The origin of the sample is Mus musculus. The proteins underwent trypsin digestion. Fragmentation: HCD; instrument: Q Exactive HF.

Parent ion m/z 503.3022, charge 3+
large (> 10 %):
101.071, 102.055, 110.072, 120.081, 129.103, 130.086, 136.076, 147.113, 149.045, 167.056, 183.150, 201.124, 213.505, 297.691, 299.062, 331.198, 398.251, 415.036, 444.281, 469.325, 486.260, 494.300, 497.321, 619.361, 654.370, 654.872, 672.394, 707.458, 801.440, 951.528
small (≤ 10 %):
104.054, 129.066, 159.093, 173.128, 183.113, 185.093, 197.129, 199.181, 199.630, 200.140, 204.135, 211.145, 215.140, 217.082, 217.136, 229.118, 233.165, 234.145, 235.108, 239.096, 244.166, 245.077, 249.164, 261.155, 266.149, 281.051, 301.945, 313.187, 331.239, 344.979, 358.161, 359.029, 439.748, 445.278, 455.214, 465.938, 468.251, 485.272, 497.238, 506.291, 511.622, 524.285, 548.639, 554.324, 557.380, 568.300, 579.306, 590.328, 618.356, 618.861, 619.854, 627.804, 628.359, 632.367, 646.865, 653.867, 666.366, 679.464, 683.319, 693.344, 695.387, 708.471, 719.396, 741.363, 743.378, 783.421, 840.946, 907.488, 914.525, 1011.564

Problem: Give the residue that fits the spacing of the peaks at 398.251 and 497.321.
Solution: Spacing 99.070 -> valine (V), residue mass 99.068.

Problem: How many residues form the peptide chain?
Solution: Residue count: 13.

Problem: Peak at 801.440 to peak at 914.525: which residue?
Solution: A gap of 113.085 fits leucine or isoleucine (L/I), residue mass 113.084.

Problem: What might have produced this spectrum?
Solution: RIQVPIEDILPSK (very strong)

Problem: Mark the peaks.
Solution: imm(Q) 101.071, imm(E) 102.055, y1-H2O 129.103, y1-NH3 130.086, y1 147.113, PI-CO internal 183.150, PS internal 185.093, VP internal 197.129, b3++ 199.630, DI-CO internal 201.124, PI internal 211.145, ED-CO internal 217.082, DI internal 229.118, y2 234.145, ED internal 245.077, b4++ 249.164, b5++ 297.691, y3-H2O 313.187, y3 331.198, IED internal 358.161, b3 398.251, y4 444.281, PIED internal 455.214, a4 469.325, b4 497.321, y9++ 506.291, PIEDI internal 568.300, y11++ 619.854, y6 672.394, a6 679.464, b6 707.458, y7-H2O 783.421, y7 801.440, y8 914.525, b8 951.528

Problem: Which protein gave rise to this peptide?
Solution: Nuclear receptor coactivator 7 (Ncoa7, Q6DFV7), residues 635 to 647.

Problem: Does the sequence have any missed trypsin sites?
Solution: The count is 1, after R1.

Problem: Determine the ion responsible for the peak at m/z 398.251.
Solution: The ion at m/z 398.251 is b3, corresponding to the first 3 residues (RIQ), charge 1+.

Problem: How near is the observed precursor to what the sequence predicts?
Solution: Calculation gives m/z 503.2996, hence an error of +5.2 ppm.